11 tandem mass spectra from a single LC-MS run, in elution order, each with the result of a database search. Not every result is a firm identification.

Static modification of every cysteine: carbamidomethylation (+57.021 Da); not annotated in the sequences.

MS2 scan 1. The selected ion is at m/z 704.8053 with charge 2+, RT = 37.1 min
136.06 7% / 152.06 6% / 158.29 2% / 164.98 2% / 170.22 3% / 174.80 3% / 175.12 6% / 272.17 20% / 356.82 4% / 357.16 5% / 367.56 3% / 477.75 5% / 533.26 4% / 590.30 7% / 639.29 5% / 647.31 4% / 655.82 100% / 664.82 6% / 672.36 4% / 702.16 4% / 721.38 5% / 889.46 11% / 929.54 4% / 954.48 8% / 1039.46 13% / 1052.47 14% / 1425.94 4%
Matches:
  MPQPSSGRES[Phospho]PR (moderate)
  MPQPS[Phospho]SGRESPR (very weak)
  MPQPSS[Phospho]GRESPR (very weak)
Protein: NADH dehydrogenase [ubiquinone] flavoprotein 3, mitochondrial (NDUFV3, P56181)
Marked peaks for the leading candidate: y1 at 175.12, y2 at 272.17, b3 at 357.16, y9-H3PO4 2+ at 477.75, y11-H3PO4 2+ at 590.30, y11 2+ at 639.29, parent-H3PO4 2+ at 655.82, y9-H3PO4 at 954.48, b10-H3PO4 at 1039.46, y9 at 1052.47

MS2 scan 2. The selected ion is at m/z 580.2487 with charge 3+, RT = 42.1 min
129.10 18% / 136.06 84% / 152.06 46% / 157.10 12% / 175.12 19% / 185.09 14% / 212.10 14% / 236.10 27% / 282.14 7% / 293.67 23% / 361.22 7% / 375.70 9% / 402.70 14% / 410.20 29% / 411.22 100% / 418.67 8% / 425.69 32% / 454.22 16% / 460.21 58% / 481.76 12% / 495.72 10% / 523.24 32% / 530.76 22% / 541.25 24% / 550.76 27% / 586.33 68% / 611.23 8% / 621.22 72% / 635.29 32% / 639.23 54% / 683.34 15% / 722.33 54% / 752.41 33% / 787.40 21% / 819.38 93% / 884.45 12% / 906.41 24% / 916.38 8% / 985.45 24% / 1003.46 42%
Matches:
  RNS[Phospho]NSPPSPSSMNQR (strong)
Calculated monoisotopic mass: 1737.7254 Da | Protein: Interferon regulatory factor 2-binding protein 2 (IRF2BP2, Q7Z5L9)
Marked peaks: int. SP-CO at 157.10, y1 at 175.12, int. SP at 185.09, int. SPP at 282.14, y7 2+ at 410.20, b4-H3PO4 at 454.22, b5-H3PO4 at 541.25, y10 2+ at 550.76, a5 at 611.23, b5-H2O at 621.22, y5 at 635.29, b5 at 639.23, y6 at 722.33, y7 at 819.38, y8 at 906.41, y9-H2O at 985.45, y9 at 1003.46

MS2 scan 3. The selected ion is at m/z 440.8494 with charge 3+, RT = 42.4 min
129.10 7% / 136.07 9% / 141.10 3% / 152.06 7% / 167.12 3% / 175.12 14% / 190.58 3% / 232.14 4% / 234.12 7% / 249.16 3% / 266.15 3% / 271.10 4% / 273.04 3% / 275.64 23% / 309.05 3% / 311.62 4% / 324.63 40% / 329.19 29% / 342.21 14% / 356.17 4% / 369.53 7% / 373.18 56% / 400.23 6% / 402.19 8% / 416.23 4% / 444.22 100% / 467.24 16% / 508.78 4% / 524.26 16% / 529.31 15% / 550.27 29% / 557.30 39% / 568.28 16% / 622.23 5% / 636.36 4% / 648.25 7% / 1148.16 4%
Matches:
  RTDALT[Phospho]S[Phospho]SPGR (moderate)
  RTDALTS[Phospho]S[Phospho]PGR (very weak)
  RTDALT[Phospho]SS[Phospho]PGR (very weak)
Protein: DNA replication licensing factor MCM2 (MCM2, P49736)
Marked peaks for the leading candidate: y1 at 175.12, y2 at 232.14, y3 at 329.19, b3 at 373.18, y4 at 416.23, b4 at 444.22, a5 at 529.31, b5 at 557.30

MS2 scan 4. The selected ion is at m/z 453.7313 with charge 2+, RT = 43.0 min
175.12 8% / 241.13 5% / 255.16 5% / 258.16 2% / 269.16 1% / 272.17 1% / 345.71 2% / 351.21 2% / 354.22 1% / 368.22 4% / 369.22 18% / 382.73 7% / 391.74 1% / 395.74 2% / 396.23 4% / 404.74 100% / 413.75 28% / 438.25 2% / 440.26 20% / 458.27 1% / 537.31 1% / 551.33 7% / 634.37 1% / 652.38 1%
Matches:
  TRLS[Phospho]PPR (very strong)
Calculated monoisotopic mass: 905.4484 Da | Protein: RNA-binding protein 14 (RBM14, Q96PK6)
Marked peaks: y1 at 175.12, b2-NH3 at 241.13, b2 at 258.16, b5-H3PO4 2+ at 269.16, y2 at 272.17, y3-H2O at 351.21, b3-NH3 at 354.22, y3 at 369.22, parent-H3PO4 2+ at 404.74, y4-H3PO4 at 438.25, b4-H3PO4 at 440.26, b5-H3PO4 at 537.31, y5-H3PO4 at 551.33, b6-H3PO4 at 634.37

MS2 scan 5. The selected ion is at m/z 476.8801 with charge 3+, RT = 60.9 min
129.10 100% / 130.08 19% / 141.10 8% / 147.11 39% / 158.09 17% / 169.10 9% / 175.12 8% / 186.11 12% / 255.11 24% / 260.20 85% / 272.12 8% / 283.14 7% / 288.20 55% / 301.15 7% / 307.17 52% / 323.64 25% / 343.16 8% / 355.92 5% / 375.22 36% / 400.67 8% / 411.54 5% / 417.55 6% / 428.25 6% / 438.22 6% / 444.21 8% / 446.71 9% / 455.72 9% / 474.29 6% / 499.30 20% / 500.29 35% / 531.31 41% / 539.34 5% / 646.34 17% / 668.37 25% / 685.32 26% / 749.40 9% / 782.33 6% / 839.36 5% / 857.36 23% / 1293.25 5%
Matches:
  GKDSLS[Phospho]DDGVDLK (weak)
  GKDS[Phospho]LSDDGVDLK (weak)
Protein: Tyrosine-protein kinase Lyn (LYN, P07948)
Marked peaks for the leading candidate: y1-H2O at 129.10, y1-NH3 at 130.08, y1 at 147.11, b2-NH3 at 169.10, y2 at 260.20, int. DGV at 272.12, b3-H2O at 283.14, b3 at 301.15, b7-H3PO4 2+ at 343.16, y3 at 375.22, b8-H3PO4 2+ at 400.67, y4 at 474.29, y5 at 531.31, y6 at 646.34, b9-H3PO4 at 857.36

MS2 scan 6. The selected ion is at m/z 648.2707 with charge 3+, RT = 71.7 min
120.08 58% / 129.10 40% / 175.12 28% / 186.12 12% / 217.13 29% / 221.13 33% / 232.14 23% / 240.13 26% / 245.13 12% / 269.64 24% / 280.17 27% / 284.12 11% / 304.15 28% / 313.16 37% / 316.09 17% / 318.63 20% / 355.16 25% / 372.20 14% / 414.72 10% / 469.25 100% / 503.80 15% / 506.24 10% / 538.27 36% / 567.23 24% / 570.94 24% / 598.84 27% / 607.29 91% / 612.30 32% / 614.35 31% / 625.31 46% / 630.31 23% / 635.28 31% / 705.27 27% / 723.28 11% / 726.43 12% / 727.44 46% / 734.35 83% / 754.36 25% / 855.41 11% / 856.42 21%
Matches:
  EKDKEPFTFSS[Phospho]PAS[Phospho]GR (moderate)
  EKDKEPFTFS[Phospho]SPAS[Phospho]GR (very weak)
Protein: Transcription initiation factor TFIID subunit 2 (TAF2, Q6P1X5)
Marked peaks for the leading candidate: Imm-F at 120.08, y1 at 175.12, y2 at 232.14, b2-H2O at 240.13, y5 2+ at 284.12, y6-H3PO4 2+ at 318.63, b3-H2O at 355.16, y4-H3PO4 at 372.20, y5-H3PO4 at 469.25, y5 at 567.23, b5-H2O at 612.30, b5 at 630.31, y7-H3PO4 at 723.28, b7-H2O at 856.42

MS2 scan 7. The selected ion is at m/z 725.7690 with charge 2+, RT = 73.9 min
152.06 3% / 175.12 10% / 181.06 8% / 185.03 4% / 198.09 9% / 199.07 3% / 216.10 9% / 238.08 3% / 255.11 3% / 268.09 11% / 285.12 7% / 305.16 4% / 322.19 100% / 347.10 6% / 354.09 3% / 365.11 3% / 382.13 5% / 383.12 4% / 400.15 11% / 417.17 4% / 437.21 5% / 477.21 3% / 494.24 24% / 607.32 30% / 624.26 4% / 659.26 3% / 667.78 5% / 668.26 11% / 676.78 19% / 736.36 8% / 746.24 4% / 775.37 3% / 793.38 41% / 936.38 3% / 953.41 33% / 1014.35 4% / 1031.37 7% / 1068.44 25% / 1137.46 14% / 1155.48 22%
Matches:
  SQS[Phospho]DCGELGDFR (weak)
  S[Phospho]QSDCGELGDFR (very weak)
Protein: CapZ-interacting protein (RCSD1, Q6JBY9)
Marked peaks for the leading candidate: y1 at 175.12, b2-H2O at 198.09, b2-NH3 at 199.07, b2 at 216.10, b3-H3PO4 at 285.12, y2-NH3 at 305.16, y2 at 322.19, int. CGE at 347.10, b4-H3PO4 at 400.15, y3 at 437.21, y8 2+ at 477.21, y4 at 494.24, y5 at 607.32, parent-H3PO4 2+ at 676.78, y6 at 736.36, b7-H3PO4 at 746.24, y7-H2O at 775.37, y7 at 793.38, y8-NH3 at 936.38, y8 at 953.41, b10-H3PO4 at 1031.37, y9 at 1068.44, y10-H3PO4 at 1137.46

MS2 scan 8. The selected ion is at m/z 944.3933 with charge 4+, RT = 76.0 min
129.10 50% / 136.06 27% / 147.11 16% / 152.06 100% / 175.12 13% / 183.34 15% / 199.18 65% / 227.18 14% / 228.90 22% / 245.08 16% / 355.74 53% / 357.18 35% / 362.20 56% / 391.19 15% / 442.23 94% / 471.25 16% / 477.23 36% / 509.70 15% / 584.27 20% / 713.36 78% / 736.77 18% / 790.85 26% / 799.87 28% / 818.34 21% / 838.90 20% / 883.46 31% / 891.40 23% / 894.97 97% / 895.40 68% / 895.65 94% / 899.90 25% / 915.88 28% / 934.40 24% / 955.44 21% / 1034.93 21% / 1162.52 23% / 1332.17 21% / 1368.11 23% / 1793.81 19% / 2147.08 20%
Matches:
  ILDELDKDDSTHES[Phospho]LSQESES[Phospho]EEDGIHVDSQK (very weak)
  ILDELDKDDSTHES[Phospho]LSQES[Phospho]ESEEDGIHVDSQK (very weak)
  ILDELDKDDS[Phospho]THESLSQESES[Phospho]EEDGIHVDSQK (very weak)
  ILDELDKDDS[Phospho]THESLSQES[Phospho]ESEEDGIHVDSQK (very weak)
Marked peaks for the leading candidate: y1-H2O at 129.10, y1 at 147.11, a2 at 199.18, b2 at 227.18, y6 2+ at 357.18, y3 at 362.20, y8 2+ at 442.23, b4 at 471.25, y4 at 477.23, y6 at 713.36, b14-H3PO4 2+ at 790.85, y8 at 883.46

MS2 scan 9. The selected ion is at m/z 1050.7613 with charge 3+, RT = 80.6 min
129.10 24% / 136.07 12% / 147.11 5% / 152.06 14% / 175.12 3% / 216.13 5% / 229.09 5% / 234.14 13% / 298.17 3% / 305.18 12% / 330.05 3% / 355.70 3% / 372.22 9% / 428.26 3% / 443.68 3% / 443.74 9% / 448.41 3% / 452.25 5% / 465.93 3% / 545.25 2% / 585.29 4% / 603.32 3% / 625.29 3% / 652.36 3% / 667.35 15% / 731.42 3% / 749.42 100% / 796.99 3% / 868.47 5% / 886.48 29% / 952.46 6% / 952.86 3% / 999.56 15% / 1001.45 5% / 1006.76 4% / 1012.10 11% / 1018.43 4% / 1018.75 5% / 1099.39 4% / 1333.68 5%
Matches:
  KSGVSS[Phospho]DNEDDDDEEDGNYLHPSLFASK (weak)
  KSGVS[Phospho]SDNEDDDDEEDGNYLHPSLFASK (weak)
Protein: Splicing factor, suppressor of white-apricot homolog (SFSWAP, Q12872)
Marked peaks for the leading candidate: y1-H2O at 129.10, Imm-Y at 136.07, y1 at 147.11, b2 at 216.13, y2 at 234.14, int. PSL at 298.17, y3 at 305.18, b4 at 372.22, y8 2+ at 443.74, y4 at 452.25, y6 at 652.36, y12 2+ at 667.35, y7 at 749.42, y8-H2O at 868.47, y8 at 886.48, y9 at 999.56, b10 at 1099.39, y12 at 1333.68

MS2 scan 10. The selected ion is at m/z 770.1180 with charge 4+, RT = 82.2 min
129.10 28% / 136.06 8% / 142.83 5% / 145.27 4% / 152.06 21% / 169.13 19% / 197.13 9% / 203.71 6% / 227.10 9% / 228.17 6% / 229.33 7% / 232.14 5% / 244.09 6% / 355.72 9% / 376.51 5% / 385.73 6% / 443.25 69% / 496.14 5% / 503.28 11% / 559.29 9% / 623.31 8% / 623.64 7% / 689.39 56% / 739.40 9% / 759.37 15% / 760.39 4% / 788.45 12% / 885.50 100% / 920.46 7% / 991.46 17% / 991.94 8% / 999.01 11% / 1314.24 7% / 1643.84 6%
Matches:
  VKEEHLDVAS[Phospho]PDKASS[Phospho]PELPVSVENIK (weak)
  VKEEHLDVASPDKAS[Phospho]S[Phospho]PELPVSVENIK (very weak)
  VKEEHLDVAS[Phospho]PDKAS[Phospho]SPELPVSVENIK (very weak)
Protein: Lethal(3)malignant brain tumor-like protein 2 (L3MBTL2, Q969R5)
Marked peaks for the leading candidate: y1-H2O at 129.10, int. PV-CO at 169.13, int. PV at 197.13, int. PE at 227.10, b2 at 228.17, int. EN at 244.09, y7-H2O 2+ at 385.73, y8 2+ at 443.25, y4 at 503.28, b5 at 623.31, y6 at 689.39, y7 at 788.45, y8 at 885.50, b18-H3PO4 2+ at 991.46

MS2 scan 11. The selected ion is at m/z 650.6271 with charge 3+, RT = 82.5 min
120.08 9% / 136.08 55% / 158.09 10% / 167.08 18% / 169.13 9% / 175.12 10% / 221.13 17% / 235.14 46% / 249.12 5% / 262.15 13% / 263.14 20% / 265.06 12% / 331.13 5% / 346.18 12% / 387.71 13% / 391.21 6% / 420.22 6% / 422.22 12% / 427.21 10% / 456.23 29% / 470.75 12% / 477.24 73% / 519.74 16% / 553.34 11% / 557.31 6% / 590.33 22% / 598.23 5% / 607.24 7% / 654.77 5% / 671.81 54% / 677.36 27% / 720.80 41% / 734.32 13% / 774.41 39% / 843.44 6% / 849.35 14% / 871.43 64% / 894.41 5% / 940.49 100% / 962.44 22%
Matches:
  VYTFTDNAPS[Phospho]PSIGSASR (very strong)
Calculated monoisotopic mass: 1948.8568 Da | Protein: Zinc finger protein 608 (ZNF608, Q9ULD9)
Marked peaks: Imm-F at 120.08, Imm-Y at 136.08, y1-NH3 at 158.09, y1 at 175.12, int. TF-CO at 221.13, a2 at 235.14, int. TF at 249.12, y2 at 262.15, b2 at 263.14, int. PS[Phospho] at 265.06, int. TDN at 331.13, b3-H2O at 346.18, y8 2+ at 387.71, y4 at 420.22, y9-H3PO4 2+ at 422.22, y10-H3PO4 2+ at 470.75, y5 at 477.24, y10 2+ at 519.74, y6 at 590.33, y7 at 677.36, y8 at 774.41, y9-H3PO4 at 843.44, b8-H2O at 894.41, y10-H3PO4 at 940.49

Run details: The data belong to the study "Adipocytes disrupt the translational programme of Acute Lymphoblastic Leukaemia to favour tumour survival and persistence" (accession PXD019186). Organism: Homo sapiens. The study asks how bone marrow adipocytes change the signalling of acute lymphoblastic leukaemia cells. Nalm-6 cells were co-cultured with 3T3-L1 adipocytes or pre-adipocytes for 24 or 72 h, then profiled by label-free phosphoproteomics. There were two biological replicates per condition, each injected twice. Sample conditions: strain: Nalm-6; material: leukaemia cells isolated from co-culture; health: acute lymphoblastic leukaemia; medium: RPMI 1640 with 10% FBS; extract: phosphopeptides (TiO2 enrichment). Digest: trypsin. Spectrometer: Q Exactive.